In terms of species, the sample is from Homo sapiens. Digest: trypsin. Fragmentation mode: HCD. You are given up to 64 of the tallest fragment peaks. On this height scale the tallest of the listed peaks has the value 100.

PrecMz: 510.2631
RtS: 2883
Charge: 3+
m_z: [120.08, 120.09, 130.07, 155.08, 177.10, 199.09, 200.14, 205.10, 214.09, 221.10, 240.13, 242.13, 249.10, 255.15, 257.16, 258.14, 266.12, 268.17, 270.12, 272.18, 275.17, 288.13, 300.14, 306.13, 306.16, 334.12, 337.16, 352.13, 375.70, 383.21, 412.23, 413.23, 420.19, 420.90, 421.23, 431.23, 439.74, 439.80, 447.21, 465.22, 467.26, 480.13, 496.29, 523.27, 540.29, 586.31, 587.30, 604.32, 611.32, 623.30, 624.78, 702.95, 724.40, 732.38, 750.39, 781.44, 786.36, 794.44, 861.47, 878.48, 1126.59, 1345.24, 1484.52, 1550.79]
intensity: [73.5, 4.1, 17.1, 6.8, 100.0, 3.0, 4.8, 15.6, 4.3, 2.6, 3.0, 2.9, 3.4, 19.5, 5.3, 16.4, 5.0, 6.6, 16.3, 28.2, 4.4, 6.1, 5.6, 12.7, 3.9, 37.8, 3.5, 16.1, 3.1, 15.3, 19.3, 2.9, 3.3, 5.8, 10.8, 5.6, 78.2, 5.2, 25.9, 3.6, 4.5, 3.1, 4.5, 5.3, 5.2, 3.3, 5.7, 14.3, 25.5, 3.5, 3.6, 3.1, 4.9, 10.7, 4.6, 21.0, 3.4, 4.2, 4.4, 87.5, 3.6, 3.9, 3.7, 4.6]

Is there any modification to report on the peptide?
Yes, namely oxidation on M3.

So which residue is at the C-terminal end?
K, lysine.

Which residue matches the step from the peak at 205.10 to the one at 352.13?
Difference 147.03, in line with methionine (M) with oxidation (residue mass 147.04).

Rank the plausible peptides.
{"GFM(+15.99)WLPGLAQHQK": 0.99}

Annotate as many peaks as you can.
* 177.10 = a2
* 878.48 = y8
* 439.74 = y8²⁺
* 120.08 = imm F
* 334.12 = b3-H2O
* 447.21 = internal-M(+15.99)WL
* 611.32 = y5
* 781.44 = y7
* 412.23 = y3
* 258.14 = y2-NH3
* 352.13 = b3
* 205.10 = b2
* 604.32 = internal-PGLAQH
* 155.08 = internal-PG
* 268.17 = internal-LPG
* 288.13 = b3-CH4SO
* 587.30 = b5-CH4SO
* 431.23 = y8-NH3²⁺
* 257.16 = y2-H2O
* 523.27 = y4-NH3
* 540.29 = y4
* 266.12 = internal-QH
* 724.40 = y6
* 496.29 = y9²⁺
* 467.26 = internal-PGLAQ
* 861.47 = y8-NH3
* 275.17 = y2
* 306.16 = y5²⁺
* 465.22 = internal-AQHQ
* 337.16 = internal-AQH